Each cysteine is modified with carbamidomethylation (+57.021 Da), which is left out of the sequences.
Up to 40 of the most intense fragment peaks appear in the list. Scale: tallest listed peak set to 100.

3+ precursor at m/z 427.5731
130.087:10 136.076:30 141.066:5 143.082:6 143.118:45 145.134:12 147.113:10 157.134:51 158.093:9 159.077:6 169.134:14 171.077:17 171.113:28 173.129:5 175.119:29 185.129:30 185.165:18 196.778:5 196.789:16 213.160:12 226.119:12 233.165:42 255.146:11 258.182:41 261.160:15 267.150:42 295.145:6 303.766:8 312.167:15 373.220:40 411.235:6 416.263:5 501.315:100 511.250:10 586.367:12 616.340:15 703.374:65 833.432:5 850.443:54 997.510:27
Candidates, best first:
  VAIFFSDKPTR (confident)
PTMs: none | Chemical formula: C60H93N15O16 | Calculated mass: 1279.6925 Da | Precursor mass error: +3.9 ppm | Protein match: Collagen alpha-3(VI) chain (COL6A3, A0A5F5PTP6) | Location: 2617-2627 | Taxon: Equus caballus | Order not shown by the fragments: V1-A2, P9-T10
Fragment assignments: 175.119 -> y1; 373.220 -> y3; 501.315 -> y4; 616.340 -> y5; 703.374 -> y6; 850.443 -> y7; 997.510 -> y8; 171.113 -> b2; 158.093 -> y1-NH3; 143.118 -> a2; 157.134 -> int AI-CO; 185.129 -> int AI; 233.165 -> int IF-CO; 261.160 -> int IF; 267.150 -> int FF-CO; 295.145 -> int FF

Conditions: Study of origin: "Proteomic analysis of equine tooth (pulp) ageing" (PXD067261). Sample origin: Equus caballus. Digestion of the proteins employed trypsin. Which instrument? Q Exactive HF.